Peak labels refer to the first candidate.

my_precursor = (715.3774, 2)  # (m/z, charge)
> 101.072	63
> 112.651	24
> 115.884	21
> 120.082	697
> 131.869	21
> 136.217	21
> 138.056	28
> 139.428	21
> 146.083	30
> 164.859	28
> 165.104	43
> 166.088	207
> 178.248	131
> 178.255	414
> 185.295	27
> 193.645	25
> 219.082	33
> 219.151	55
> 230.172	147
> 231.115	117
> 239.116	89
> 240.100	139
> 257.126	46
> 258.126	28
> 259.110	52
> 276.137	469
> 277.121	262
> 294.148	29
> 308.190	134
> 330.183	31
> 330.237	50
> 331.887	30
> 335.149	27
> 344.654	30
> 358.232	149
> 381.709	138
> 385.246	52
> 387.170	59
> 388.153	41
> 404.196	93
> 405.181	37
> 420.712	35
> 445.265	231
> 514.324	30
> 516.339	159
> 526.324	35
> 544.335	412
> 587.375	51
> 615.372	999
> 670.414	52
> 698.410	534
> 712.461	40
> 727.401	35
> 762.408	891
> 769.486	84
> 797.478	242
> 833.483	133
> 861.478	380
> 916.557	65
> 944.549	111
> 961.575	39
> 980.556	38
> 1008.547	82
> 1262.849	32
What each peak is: 166.088 [y1]; 294.148 [y2]; 358.232 [b1]; 445.265 [b2]; 544.335 [b3]; 615.372 [b4]; 762.408 [b5]; 861.478 [b6]; 1008.547 [b7]; 276.137 [y2-H2O]; 277.121 [y2-NH3]; 404.196 [y3-H2O]; 405.181 [y3-NH3]; 526.324 [b3-H2O]; 698.410 [b5-CH4SO]; 797.478 [b6-CH4SO]; 944.549 [b7-CH4SO]; 330.237 [a1]; 516.339 [a3]; 587.375 [a4]; 833.483 [a6]; 980.556 [a7]; 219.082 [int. AM[+15.9949]]; 257.126 [int. QQ]; 101.072 [imm Q]; 120.082 [imm F]; 230.172 [whole tag]
Top candidate: [+229.1629]-QSVAM[+15.9949]VFQQF
Probability correct: 99%
Precursor mass error: +9.0 ppm | Cleavages seen: 9 of 9 | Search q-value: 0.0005 | Protein: ABC transporter related (Dhaf_1042, B8FZM8) | Neutral mass: 1428.740 Da | Cleavage: one end was not made by the enzyme | Order not fixed by the main ion series: none

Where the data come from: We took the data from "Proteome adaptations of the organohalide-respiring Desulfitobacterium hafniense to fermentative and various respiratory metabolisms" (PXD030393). Taxonomy: Desulfitobacterium hafniense DCB-2. Sample details: strain: DCB-2; material: cells; extract: OFF-Gel peptide fraction; fraction: 06. Digestion of the proteins employed trypsin. The peptide ions were fragmented by HCD; the mass spectrometer was Orbitrap Fusion Lumos.